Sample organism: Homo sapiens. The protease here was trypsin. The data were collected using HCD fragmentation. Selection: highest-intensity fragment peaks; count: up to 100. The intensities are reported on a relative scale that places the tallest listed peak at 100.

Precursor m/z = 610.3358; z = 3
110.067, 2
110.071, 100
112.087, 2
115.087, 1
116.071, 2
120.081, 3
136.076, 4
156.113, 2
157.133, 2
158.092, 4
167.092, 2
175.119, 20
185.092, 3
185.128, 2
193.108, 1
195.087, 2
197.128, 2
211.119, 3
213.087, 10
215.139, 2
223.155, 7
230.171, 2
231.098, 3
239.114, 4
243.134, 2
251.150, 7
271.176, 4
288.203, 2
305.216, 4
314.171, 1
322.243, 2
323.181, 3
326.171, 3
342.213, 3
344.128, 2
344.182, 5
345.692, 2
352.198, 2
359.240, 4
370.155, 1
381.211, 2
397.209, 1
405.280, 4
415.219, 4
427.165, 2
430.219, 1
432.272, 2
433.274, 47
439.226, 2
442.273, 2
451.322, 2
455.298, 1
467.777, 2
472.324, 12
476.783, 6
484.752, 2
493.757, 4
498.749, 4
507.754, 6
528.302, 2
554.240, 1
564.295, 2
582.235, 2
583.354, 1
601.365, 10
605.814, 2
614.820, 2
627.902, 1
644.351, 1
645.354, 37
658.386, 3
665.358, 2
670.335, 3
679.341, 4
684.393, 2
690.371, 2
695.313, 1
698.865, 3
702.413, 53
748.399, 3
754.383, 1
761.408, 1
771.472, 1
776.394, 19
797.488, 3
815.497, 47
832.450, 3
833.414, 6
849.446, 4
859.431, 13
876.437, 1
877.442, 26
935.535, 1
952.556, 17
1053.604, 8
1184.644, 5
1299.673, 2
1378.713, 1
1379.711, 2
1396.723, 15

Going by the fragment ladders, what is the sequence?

A precursor at m/z 610.3358 with charge 3+ means a neutral mass of 1827.986 Da.

y-ion series, C-terminus onward, starting at 19.018 (water plus a proton):
y1 175.119: +156.101 = R
y2 288.203: +113.084 = L/I
y3 359.240: +71.037 = A
y4 472.324: +113.084 = L/I
y5 601.365: +129.041 = E
y6 702.413: +101.048 = T
y7 815.497: +113.084 = L/I
y8 952.556: +137.059 = H
y9 1053.604: +101.048 = T
y10 1184.644: +131.040 = M
y11 1299.673: +115.029 = D
y12 1396.723: +97.050 = P
Gap between the last y ion and the whole peptide (MH+): 432.27 = Q with the terminal +304.21

b series, N-terminal residue first, counted from a proton (1.007):
b1 433.274: +432.267 = Q with the terminal +304.21
b3 645.354: +212.080 = maybe D + P; order not shown
b4 776.394: +131.040 = M
b5 877.442: +101.048 = T

We match the spectrum to [TMTpro]-QPDMTHLTELALR, calculated mass 1827.984 Da. Note that the steps do not separate L from I.

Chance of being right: 0.99
Ions assigned: 175.119 -> y1 +R | 288.203 -> y2 +L | 359.240 -> y3 +A | 472.324 -> y4 +L | 601.365 -> y5 +E | 702.413 -> y6 +T | 815.497 -> y7 +L | 952.556 -> y8 +H | 476.783 -> y8^2+ | 1053.604 -> y9 +T | 1184.644 -> y10 +M | 1299.673 -> y11 +D | 1396.723 -> y12 +P | 698.865 -> y12^2+ | 433.274 -> b1 +[TMTpro]-Q | 645.354 -> b3 +PD | 776.394 -> b4 +M | 877.442 -> b5 +T | 507.754 -> b6^2+ +H | 564.295 -> b7^2+ +L | 614.820 -> b8^2+ +T | 679.341 -> b9^2+ +E | 158.092 -> y1-NH3 | 271.176 -> y2-NH3 | 342.213 -> y3-NH3 | 455.298 -> y4-NH3 | 583.354 -> y5-H2O | 797.488 -> y7-H2O | 935.535 -> y8-NH3 | 467.777 -> y8-H2O^2+ | 1378.713 -> y12-H2O | 859.431 -> b5-H2O | 498.749 -> b6-H2O^2+ | 605.814 -> b8-H2O^2+ | 670.335 -> b9-H2O^2+ | 405.280 -> a1 | 748.399 -> a4 | 849.446 -> a5 | 157.133 -> internal-LA-CO | 185.092 -> internal-PD-CO | 185.128 -> internal-LA | 197.128 -> internal-LT-H2O | 211.119 -> internal-TH-CO | 213.087 -> internal-PD | 215.139 -> internal-LT | 223.155 -> internal-HL-CO | 231.098 -> internal-TE | 239.114 -> internal-TH | 243.134 -> internal-EL | 251.150 -> internal-HL | 314.171 -> internal-ELA | 326.171 -> internal-LTE-H2O | 344.128 -> internal-PDM | 344.182 -> internal-LTE | 352.198 -> internal-THL | 370.155 -> internal-MTH | 415.219 -> internal-TELA | 582.235 -> internal-PDMTH | 695.313 -> internal-PDMTHL | 110.071 -> imm H | 112.087 -> imm R-NH3 | 305.216 -> whole tag | 1379.711 -> y12-H2O isotope